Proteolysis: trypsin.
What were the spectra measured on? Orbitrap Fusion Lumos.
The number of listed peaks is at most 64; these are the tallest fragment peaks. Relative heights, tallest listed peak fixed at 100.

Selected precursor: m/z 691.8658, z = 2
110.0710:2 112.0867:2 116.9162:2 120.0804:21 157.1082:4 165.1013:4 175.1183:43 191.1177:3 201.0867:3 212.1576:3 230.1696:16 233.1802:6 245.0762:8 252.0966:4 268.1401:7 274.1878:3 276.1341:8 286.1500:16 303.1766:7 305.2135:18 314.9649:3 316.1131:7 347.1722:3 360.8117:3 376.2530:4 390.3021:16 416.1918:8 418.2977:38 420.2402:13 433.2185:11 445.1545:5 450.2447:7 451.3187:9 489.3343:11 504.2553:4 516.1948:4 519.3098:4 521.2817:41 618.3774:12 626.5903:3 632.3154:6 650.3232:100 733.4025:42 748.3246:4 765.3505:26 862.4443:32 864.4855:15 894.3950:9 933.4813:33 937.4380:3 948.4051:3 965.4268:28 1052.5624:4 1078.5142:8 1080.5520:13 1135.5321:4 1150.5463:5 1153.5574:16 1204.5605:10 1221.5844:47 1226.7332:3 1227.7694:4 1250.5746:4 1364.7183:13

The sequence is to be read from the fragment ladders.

Taking the precursor at m/z 691.8658 with its charge of 2+, we get a neutral mass of 1381.717 Da.

From the C-terminus, the y series, with water plus one proton (19.018) as its origin:
y1 175.1183: +156.1005 = R
y2 303.1766: +128.0583 = Q
y3 450.2447: +147.0681 = F
y4 521.2817: +71.0370 = A
y5 650.3232: +129.0415 = E
y6 765.3505: +115.0273 = D
y7 894.3950: +129.0445 = E
y8 965.4268: +71.0318 = A
MH+ - last y ion: 417.30 = L/I with the terminal +304.21

b ions, from the N-terminus, starting at a proton (1.007):
b1 418.2977: +417.2904 = L/I with the terminal +304.21
b2 489.3343: +71.0366 = A
b3 618.3774: +129.0431 = E
b4 733.4025: +115.0251 = D
b5 862.4443: +129.0418 = E
b6 933.4813: +71.0370 = A
b7 1080.5520: +147.0707 = F
From the last b ion up to MH+ less water: 284.16 = a gap (could be Q + R, in either order)

Peptide matched to the spectrum: [+304.2071]-LAEDEAFQR, computed mass 1381.716 Da. Caveat: nothing in these steps tells L from I.

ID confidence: 99%
Fragment matches: 650.3232 is y5; 175.1183 is y1; 733.4025 is b4; 521.2817 is y4; 418.2977 is b1; 933.4813 is b6; 862.4443 is b5; 965.4268 is y8; 765.3505 is y6; 120.0804 is immonium F; 305.2135 is cleaved tag; 390.3021 is a1; 286.1500 is y2-NH3; 1080.5520 is b7; 618.3774 is b3; 489.3343 is b2; 433.2185 is y3-NH3; 894.3950 is y7; 276.1341 is internal FQ; 245.0762 is internal ED; 316.1131 is internal AED; 303.1766 is y2; 450.2447 is y3; 632.3154 is y5-H2O; 445.1545 is internal AEDE; 1052.5624 is a7; 504.2553 is y4-NH3; 748.3246 is y6-NH3; 157.1082 is y1-H2O; 948.4051 is y8-NH3; 347.1722 is internal AFQ; 201.0867 is internal AE; 112.0867 is immonium R-NH3